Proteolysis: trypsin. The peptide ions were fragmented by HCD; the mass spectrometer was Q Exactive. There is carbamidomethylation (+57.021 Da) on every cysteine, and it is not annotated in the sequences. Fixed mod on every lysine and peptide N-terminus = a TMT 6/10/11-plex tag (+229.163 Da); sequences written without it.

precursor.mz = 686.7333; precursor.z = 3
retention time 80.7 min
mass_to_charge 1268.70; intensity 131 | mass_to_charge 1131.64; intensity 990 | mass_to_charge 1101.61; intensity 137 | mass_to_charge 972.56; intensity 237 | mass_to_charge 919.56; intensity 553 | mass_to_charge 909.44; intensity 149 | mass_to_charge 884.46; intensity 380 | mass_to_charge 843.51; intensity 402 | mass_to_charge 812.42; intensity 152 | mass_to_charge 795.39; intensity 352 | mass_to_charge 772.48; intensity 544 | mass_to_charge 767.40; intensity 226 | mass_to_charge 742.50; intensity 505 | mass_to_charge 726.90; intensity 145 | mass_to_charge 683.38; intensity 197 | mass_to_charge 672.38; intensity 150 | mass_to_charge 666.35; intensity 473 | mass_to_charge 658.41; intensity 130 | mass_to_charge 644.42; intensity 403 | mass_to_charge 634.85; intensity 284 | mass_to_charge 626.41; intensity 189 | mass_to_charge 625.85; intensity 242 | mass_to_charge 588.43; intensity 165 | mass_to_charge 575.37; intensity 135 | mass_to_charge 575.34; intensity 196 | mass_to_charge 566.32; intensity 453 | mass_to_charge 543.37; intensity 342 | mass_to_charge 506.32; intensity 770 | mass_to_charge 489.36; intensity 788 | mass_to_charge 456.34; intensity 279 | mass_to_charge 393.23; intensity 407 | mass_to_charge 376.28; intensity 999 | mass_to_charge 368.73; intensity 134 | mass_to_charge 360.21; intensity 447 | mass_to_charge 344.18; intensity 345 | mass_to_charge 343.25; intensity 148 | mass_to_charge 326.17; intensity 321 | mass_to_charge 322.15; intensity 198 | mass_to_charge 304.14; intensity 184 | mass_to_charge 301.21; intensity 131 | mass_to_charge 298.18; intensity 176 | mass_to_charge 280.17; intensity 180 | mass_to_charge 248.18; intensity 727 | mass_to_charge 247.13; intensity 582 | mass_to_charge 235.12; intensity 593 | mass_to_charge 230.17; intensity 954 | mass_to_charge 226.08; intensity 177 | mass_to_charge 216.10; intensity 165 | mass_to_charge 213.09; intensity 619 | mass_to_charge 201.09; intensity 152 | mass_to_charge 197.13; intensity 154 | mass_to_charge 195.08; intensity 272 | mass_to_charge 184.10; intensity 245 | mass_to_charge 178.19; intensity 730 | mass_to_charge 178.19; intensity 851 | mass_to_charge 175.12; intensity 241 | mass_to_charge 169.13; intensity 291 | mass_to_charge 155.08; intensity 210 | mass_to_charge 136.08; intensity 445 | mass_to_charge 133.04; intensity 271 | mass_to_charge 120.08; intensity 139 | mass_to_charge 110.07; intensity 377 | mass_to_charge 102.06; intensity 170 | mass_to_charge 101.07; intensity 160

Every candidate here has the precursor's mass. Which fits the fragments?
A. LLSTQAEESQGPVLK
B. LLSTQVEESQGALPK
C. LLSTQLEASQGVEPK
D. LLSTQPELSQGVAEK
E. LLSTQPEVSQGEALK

A, sequence LLSTQAEESQGPVLK.

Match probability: 99%
Matched peaks: y1 = 376.28; y2 = 489.36; y3 = 588.43; y5 = 742.50; b1 = 343.25; b2 = 456.34; b3 = 543.37; b4 = 644.42; b5 = 772.48; b6 = 843.51; b7 = 972.56; b8 = 1101.61; y10-H2O = 1268.70; y10-H2O^2 = 634.85; b4-H2O = 626.41; Q immonium = 101.07; E immonium = 102.06; tag ion = 230.17